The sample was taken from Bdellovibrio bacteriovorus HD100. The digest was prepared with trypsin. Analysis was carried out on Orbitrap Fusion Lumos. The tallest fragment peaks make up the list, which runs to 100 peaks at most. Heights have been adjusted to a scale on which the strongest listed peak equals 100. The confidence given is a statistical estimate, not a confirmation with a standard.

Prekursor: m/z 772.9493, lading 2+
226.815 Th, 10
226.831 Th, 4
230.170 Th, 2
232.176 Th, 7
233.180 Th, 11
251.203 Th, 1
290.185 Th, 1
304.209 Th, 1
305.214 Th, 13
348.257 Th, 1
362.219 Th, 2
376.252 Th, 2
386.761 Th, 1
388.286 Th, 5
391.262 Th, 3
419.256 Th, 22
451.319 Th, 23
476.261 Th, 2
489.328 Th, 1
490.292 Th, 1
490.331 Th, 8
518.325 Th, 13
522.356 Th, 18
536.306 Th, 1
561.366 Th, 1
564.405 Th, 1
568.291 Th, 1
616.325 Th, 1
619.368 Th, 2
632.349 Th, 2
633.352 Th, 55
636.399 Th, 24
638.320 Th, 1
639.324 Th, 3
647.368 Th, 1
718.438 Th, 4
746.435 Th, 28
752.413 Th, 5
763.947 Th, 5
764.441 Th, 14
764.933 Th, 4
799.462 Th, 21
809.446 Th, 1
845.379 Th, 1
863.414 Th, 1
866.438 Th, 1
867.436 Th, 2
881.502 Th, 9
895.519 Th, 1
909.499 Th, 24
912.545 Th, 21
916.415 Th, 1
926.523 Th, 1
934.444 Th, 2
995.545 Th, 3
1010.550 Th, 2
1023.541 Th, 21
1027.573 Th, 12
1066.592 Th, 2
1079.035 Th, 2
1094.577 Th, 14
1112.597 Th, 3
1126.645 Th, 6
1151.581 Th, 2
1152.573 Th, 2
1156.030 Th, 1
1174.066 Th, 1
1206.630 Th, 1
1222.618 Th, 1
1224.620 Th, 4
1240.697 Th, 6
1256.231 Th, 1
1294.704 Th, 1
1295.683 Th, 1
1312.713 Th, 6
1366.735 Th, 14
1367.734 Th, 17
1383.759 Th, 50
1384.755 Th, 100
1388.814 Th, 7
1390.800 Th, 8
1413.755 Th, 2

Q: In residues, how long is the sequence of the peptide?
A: 8 amino acid residues.

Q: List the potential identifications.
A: [TMTpro]-NVDLYNAK[TMTpro]
Posterior probability: 99%
Close rivals: none close

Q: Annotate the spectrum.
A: 451.32 = y1 | 522.36 = y2 | 636.40 = y3 | 799.46 = y4 | 912.55 = y5 | 1027.57 = y6 | 1126.65 = y7 | 419.26 = b1 | 518.33 = b2 | 633.35 = b3 | 746.44 = b4 | 909.50 = b5 | 1023.54 = b6 | 1094.58 = b7 | 619.37 = y3-NH3 | 895.52 = y5-NH3 | 1010.55 = y6-NH3 | 616.33 = b3-NH3 | 391.26 = a1 | 490.33 = a2 | 718.44 = a4 | 881.50 = a5 | 995.55 = a6 | 763.95 = precursor-H2O(2+) | 764.44 = precursor-NH3(2+) | 305.21 = cleaved tag

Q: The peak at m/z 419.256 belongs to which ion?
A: The m/z 419.256 peak is b1, meaning the first residue (N), charge 1+.

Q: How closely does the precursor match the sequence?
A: theoretical_mz=772.9500; error=-1.0 ppm.

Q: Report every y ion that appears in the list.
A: y1, y2, y3, y4, y5, y6 and y7.